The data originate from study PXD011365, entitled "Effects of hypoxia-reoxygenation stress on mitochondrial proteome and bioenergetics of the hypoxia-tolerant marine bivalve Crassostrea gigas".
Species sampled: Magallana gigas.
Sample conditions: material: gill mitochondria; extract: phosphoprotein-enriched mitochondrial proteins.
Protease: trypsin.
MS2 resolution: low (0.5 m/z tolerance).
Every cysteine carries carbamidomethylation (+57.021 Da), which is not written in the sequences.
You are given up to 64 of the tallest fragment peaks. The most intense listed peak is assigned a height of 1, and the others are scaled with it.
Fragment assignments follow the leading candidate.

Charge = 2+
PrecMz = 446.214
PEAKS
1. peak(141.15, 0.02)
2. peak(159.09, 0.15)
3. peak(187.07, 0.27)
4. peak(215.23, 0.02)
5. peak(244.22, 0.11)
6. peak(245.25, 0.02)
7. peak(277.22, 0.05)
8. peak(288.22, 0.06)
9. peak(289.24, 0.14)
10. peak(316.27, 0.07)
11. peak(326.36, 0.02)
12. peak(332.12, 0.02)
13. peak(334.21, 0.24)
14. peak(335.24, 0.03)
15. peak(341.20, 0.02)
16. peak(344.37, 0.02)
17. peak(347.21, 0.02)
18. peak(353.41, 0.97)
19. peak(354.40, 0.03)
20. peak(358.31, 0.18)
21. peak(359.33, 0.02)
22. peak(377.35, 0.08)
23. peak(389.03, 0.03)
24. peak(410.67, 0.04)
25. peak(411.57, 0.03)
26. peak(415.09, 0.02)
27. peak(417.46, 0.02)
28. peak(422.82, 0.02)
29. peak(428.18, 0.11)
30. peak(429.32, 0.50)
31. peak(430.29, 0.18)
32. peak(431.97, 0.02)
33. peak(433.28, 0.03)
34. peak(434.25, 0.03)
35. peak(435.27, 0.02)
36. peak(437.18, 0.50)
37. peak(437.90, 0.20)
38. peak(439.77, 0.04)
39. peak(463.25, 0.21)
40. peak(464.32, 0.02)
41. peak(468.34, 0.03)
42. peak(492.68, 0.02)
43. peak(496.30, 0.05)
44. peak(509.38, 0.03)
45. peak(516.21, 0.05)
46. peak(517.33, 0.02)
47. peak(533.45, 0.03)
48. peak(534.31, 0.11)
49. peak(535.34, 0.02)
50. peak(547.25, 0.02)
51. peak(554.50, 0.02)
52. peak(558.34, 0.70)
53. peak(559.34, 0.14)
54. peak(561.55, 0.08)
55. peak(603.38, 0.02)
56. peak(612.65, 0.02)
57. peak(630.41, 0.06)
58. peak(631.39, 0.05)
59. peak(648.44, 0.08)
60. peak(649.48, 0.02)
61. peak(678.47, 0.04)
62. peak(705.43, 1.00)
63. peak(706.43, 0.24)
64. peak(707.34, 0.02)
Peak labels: 244.22 -> y2 +PK, 358.31 -> y3 +N, 429.32 -> y4 +A, 215.23 -> y4++, 558.34 -> y5 +E, 705.43 -> y6 +F, 353.41 -> y6++, 187.07 -> b2 +DA, 334.21 -> b3 +F, 463.25 -> b4 +E, 534.31 -> b5 +A, 648.44 -> b6 +N, 341.20 -> y3-NH3, 316.27 -> b3-H2O, 516.21 -> b5-H2O, 630.41 -> b6-H2O, 159.09 -> a2, 437.18 -> precursor-H2O++, 359.33 -> y3 iso1, 430.29 -> y4 iso1, 464.32 -> b4 iso1, 535.34 -> b5 iso1, 559.34 -> y5 iso1, 649.48 -> b6 iso1, 706.43 -> y6 iso1
Matches:
1. DAFEANPK | 99%
Calculated monoisotopic mass: 890.4134 Da; Bonds covered: 5 of 7; Precursor neutral mass: 890.413 Da; Order taken from the database: D1-A2, P7-K8